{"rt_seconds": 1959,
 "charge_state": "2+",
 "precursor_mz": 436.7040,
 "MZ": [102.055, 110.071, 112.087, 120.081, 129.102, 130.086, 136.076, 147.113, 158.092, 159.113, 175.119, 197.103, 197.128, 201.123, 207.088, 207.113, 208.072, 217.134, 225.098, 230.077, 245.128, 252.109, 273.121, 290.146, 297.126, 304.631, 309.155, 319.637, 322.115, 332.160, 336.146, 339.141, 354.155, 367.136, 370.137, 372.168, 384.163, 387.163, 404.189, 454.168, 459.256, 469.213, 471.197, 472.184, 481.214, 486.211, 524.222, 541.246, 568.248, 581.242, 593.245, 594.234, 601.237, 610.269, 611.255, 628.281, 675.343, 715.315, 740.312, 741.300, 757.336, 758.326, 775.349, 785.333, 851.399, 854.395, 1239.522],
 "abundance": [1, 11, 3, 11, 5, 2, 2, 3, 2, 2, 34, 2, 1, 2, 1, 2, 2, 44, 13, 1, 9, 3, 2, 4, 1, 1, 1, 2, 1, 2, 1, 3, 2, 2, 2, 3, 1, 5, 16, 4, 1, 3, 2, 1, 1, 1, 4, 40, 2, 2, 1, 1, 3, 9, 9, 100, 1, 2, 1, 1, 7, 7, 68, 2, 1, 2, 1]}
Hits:
#1 PFSHNDR, 99%
Mods: none; Matched intensity: 88%; Bonds covered: 6 of 6; Precursor neutral mass: 871.393 Da; Specificity: one end was not made by the enzyme
Explained peaks: 110.071 (imm(H)); 112.087 (imm(R-NH3)); 120.081 (imm(F)); 158.092 (y1-NH3); 175.119 (y1); 197.103 (int(SH-CO)); 207.088 (int(SH-H2O)); 217.134 (a2); 225.098 (int(SH)); 230.077 (int(ND)); 245.128 (b2); 252.109 (int(HN)); 273.121 (y2-NH3); 290.146 (y2); 332.160 (b3); 339.141 (int(SHN)); 354.155 (int(FSH-H2O)); 367.136 (int(HND)); 372.168 (int(FSH)); 387.163 (y3-NH3); 404.189 (y3); 454.168 (int(SHND)); 469.213 (b4); 486.211 (int(FSHN)); 524.222 (y4-NH3); 541.246 (y4); 610.269 (y5-H2O); 611.255 (y5-NH3); 628.281 (y5); 757.336 (y6-H2O); 758.326 (y6-NH3); 775.349 (y6)

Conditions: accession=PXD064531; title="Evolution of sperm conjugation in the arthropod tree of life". Sample details: organism: Cuerna striata; material: spermatostyles (pooled from several males); extract: SDS-PAGE gel slice, in-gel tryptic digest; fraction: gel slice 3. Proteins were subjected to digestion with trypsin. Tandem mass spectra were obtained on Orbitrap Fusion Lumos.